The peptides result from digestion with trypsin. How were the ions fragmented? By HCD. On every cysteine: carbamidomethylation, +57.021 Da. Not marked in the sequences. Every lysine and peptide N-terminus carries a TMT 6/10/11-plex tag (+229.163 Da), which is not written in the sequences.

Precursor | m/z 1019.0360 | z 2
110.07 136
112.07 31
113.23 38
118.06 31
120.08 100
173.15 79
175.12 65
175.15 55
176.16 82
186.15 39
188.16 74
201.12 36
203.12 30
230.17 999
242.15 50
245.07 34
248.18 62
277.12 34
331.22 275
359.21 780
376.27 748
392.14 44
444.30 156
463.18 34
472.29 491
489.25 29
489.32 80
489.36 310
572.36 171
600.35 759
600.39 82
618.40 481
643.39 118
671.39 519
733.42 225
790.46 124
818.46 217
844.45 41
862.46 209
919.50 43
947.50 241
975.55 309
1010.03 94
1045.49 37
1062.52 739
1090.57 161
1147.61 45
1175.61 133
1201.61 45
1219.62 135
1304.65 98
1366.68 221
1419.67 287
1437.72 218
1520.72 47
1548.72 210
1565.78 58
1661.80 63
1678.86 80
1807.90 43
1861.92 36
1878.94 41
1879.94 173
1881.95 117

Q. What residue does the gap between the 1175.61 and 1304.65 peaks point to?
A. The gap comes to 129.04. The residue that fits is glutamate (E), residue mass 129.04.

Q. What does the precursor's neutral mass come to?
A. Taking the proton mass 1.00728 off the m/z and then multiplying by 2 gives 2036.057 Da.

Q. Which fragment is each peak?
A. {"230.17": "intact tag", "359.21": "b1", "600.35": "b3", "376.27": "y1", "1062.52": "b7", "671.39": "b4", "472.29": "b2", "618.40": "y3", "489.36": "y2", "975.55": "y6", "1419.67": "b10", "331.22": "a1", "947.50": "b6", "733.42": "y4", "1366.68": "y9", "1437.72": "y10", "818.46": "b5", "1548.72": "b11", "862.46": "y5", "572.36": "a3", "1090.57": "y7", "444.30": "a2", "1219.62": "y8", "1175.61": "b8", "790.46": "a5", "643.39": "a4", "120.08": "immonium F", "1304.65": "b9", "1010.03": "precursor-H2O++", "600.39": "y3-H2O", "1678.86": "y12", "1661.80": "b12", "1565.78": "y11", "242.15": "internal-LQ", "1520.72": "a11", "1147.61": "a8", "1201.61": "y8-H2O", "392.14": "internal-FEN[+0.9840]", "919.50": "a6", "844.45": "y5-H2O", "1045.49": "b7-NH3", "245.07": "internal-EN[+0.9840]", "463.18": "internal-AFEN[+0.9840]", "277.12": "internal-FE"}

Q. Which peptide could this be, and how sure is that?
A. ELQAFEN[+0.9840]IEDEIK
Confidence in the match: confident, 99%

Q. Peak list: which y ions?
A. y1, y2, y3, y4, y5, y6, y7, y8, y9, y10, y11 and y12.

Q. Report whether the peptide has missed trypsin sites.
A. Zero.

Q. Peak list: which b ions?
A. b1, b2, b3, b4, b5, b6, b7, b8, b9, b10, b11 and b12.